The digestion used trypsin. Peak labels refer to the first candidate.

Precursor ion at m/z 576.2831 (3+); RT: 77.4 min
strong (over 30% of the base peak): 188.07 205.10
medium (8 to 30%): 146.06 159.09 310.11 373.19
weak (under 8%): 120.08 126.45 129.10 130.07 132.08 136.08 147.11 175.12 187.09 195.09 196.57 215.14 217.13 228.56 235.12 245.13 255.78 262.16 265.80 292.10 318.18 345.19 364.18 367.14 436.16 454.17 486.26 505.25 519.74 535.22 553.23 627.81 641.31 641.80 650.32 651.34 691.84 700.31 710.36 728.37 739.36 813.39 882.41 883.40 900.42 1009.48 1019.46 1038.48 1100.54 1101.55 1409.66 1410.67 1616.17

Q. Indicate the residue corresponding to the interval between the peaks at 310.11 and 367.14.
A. The gap comes to 57.03. The residue that fits is glycine (G), residue mass 57.02.

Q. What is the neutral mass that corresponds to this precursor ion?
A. It comes to 1725.827 Da, via (m/z − 1.00728) × 3.

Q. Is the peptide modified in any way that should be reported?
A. The answer is no.

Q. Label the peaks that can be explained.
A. 120.08: Imm-F | 159.09: Imm-W | 187.09: y(1)-H2O+ | 205.10: y(1)+ | 292.10: b(3)-H2O+ | 310.11: b(3)+ | 318.18: y(2)+ | 367.14: b(4)+ | 373.19: PFQ internal | 436.16: b(5)-H2O+ | 454.17: b(5)+ | 535.22: b(6)-H2O+ | 553.23: b(6)+ | 641.31: b(12)++ | 700.31: b(7)+ | 813.39: b(8)+ | 882.41: b(9)-H2O+ | 900.42: b(9)+ | 1019.46: b(10)-H2O+ | 1409.66: b(13)+ | 1410.67: b(13)+ isotope

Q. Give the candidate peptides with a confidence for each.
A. DGHGSVFLSHPFQIW
Reliability: 99%

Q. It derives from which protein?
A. Superoxide dismutase 1 copper chaperone (SMACR_02125, A0A8S8ZUX1), residues 245 to 259.

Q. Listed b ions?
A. b3, b4, b5, b6, b7, b8, b9, b12 and b13.

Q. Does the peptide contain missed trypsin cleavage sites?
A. There are none.